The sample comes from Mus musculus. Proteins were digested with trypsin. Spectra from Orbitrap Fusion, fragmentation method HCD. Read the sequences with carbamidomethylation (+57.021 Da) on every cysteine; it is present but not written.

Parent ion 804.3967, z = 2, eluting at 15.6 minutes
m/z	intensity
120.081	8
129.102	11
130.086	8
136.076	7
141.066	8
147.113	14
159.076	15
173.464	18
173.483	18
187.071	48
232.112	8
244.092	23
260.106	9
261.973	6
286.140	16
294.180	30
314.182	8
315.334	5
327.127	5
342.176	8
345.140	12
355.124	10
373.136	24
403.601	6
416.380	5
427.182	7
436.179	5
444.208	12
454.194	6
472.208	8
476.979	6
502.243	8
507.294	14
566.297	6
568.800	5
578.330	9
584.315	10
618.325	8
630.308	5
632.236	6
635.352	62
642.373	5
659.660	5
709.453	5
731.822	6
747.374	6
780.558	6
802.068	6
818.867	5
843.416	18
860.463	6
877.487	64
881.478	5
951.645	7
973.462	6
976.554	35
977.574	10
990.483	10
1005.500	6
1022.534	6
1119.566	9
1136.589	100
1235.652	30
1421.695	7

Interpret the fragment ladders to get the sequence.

For precursor m/z 804.3967 and charge 2+: neutral mass 1606.779 Da.

y ions, from the C-terminus, starting at water plus a proton (19.018):
y1 147.113: +128.095 = K
y2 294.180: +147.067 = F
y4 507.294: +213.114 = perhaps G + R, or N + V (order unknown)
y5 578.330: +71.036 = A
y6 635.352: +57.022 = G
y? 877.487: +242.135 = perhaps E + L/I, or K + N (order unknown)
y? 976.554: +99.067 = V
y? 1136.589: +160.035 = C(+57.02)
y? 1235.652: +99.063 = V
Subtracting the last y ion from MH+: 372.13 = unidentified residues

b series, N-terminal end first, starting from the mass of a proton (1.007):
b? 187.071: +186.064 = perhaps W, or A + D, or E + G (order unknown)
b? 244.092: +57.021 = G
b? 373.136: +129.044 = E
b? 472.208: +99.072 = V
b? 632.236: +160.028 = C(+57.02)

From these steps alone: (186.064 Da)GEVCV(242.135 Da)GA(213.114 Da)FK.

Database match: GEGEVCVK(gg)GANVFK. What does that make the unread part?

186.064: GE, 186.064 by calculation
242.135: K(gg), 242.138 by calculation
213.114: NV, 213.111 by calculation
Calculated mass 1606.777 Da; observed 1606.779 Da.

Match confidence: very strong, 99%
Explained peaks:
120.08 → immonium F
129.10 → y1-H2O
130.09 → y1-NH3
147.11 → y1
159.08 → a2
187.07 → b2
232.11 → VC-CO internal
244.09 → b3
260.11 → VC internal
286.14 → GEV internal
294.18 → y2
342.18 → GANV internal
345.14 → a4
355.12 → b4-H2O
373.14 → b4
444.21 → a5
454.19 → b5-H2O
472.21 → b5
502.24 → CVK(gg) internal
507.29 → y4
568.80 → y9++
578.33 → y5
618.33 → y10++
632.24 → b6
635.35 → y6
860.46 → y7-NH3
877.49 → y7
976.55 → y8
1119.57 → y9-NH3
1136.59 → y9
1235.65 → y10